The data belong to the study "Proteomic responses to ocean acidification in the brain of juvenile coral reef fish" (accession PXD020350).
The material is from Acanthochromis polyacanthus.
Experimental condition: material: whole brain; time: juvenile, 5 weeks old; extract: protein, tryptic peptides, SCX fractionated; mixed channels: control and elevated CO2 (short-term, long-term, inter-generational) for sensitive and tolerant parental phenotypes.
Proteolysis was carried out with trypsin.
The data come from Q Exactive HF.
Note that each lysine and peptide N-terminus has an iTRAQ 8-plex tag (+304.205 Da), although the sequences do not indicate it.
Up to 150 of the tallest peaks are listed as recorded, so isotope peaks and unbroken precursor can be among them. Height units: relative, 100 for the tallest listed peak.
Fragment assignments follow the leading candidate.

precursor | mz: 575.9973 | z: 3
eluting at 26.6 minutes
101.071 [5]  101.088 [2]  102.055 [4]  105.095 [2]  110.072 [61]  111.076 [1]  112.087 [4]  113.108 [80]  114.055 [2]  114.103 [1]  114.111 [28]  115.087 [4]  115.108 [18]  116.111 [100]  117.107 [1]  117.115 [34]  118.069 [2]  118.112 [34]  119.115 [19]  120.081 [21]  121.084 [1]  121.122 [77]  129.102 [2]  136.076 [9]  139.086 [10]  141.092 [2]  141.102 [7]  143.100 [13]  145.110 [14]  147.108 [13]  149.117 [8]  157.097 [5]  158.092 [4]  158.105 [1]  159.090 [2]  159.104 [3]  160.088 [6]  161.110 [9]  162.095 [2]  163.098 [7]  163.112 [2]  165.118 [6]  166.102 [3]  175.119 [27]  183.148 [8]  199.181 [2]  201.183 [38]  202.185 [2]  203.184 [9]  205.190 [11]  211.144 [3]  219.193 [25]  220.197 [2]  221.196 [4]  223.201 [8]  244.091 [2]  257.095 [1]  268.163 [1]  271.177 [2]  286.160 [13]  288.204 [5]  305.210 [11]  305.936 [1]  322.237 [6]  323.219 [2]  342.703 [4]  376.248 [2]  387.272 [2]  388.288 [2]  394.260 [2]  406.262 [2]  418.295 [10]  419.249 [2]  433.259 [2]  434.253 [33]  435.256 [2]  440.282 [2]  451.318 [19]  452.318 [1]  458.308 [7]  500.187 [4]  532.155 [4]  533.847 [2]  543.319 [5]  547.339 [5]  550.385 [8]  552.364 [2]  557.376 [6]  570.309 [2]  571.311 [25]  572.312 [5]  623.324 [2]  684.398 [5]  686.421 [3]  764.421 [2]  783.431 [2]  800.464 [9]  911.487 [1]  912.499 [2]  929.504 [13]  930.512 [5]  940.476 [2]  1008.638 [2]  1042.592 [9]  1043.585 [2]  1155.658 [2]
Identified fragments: y1 +R (175.119), y2 +L (288.204), y3 +V (387.272), y4 +A (458.308), y5 +V (557.376), y6 +E (686.421), y7 +N (800.464), y8 +E (929.504), y9 +I (1042.592), y10 +L (1155.658), b1 +E (434.253), b2 +H (571.311), b2 2+ (286.160), b3 +L (684.398), b3 2+ (342.703), y1-NH3 (158.092), y2-NH3 (271.177), y7-NH3 (783.431), y8-H2O (911.487), a1 (406.262), a2 (543.319), int(EN) (244.091), immonium E (102.055), immonium H (110.072), immonium R-NH3 (112.087), cleaved tag (305.210), tag reporter (113.108), tag reporter (114.103), tag reporter (114.111), tag reporter (115.108), tag reporter (116.111), tag reporter (117.107), tag reporter (117.115), tag reporter (118.112), tag reporter (119.115), tag reporter (121.122), immonium H isotope (111.076), b1 isotope (435.256), b2 isotope (572.312), y8 isotope (930.512)
Plausible peptides: {"EHLIENEVAVLR": 0.99}
PTMs: only the fixed ones; Theoretical neutral mass: 1724.9728 Da; Mass error: -1.6 ppm; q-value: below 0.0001; Neutral mass: 1724.970 Da